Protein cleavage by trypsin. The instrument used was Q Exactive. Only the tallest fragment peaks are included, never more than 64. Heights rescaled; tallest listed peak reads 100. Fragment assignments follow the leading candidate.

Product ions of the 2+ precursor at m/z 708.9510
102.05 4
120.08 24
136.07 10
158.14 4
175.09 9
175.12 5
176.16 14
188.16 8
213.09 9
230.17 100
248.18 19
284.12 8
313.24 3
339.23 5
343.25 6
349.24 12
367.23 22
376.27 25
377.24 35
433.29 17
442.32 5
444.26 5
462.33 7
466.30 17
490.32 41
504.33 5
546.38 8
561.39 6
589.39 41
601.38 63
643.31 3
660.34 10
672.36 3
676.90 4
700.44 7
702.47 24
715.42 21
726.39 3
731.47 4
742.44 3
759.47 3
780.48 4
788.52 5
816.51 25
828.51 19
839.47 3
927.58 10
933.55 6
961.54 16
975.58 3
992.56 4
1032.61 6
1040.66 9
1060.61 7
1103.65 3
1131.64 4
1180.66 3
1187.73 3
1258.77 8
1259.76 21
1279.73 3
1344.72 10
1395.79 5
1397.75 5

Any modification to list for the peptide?
Yes, the peptide has a TMT 6/10/11-plex tag on the N-terminus and a TMT 6/10/11-plex tag on K8.

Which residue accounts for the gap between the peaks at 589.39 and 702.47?
The gap is 113.08, which matches leucine or isoleucine (L/I), residue mass 113.08.

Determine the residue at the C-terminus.
Lysine (K)

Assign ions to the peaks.
* 376.27 = y1 +K(tmt)
* 504.33 = y2 +Q
* 601.38 = y3 +P
* 715.42 = y4 +N
* 828.51 = y5 +L
* 927.58 = y6 +V
* 1040.66 = y7 +L
* 377.24 = b1 +(tmt)-F
* 490.32 = b2 +L
* 589.39 = b3 +V
* 702.47 = b4 +L
* 816.51 = b5 +N
* 349.24 = a1
* 462.33 = a2
* 561.39 = a3
* 788.52 = a5
* 700.44 = precursor-NH3(2+)
* 120.08 = immonium F
* 230.17 = cleaved tag

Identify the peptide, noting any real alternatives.
(tmt)-FLVLNPQK(tmt)
Confidence: firm, 99%

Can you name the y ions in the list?
y1, y2, y3, y4, y5, y6 and y7.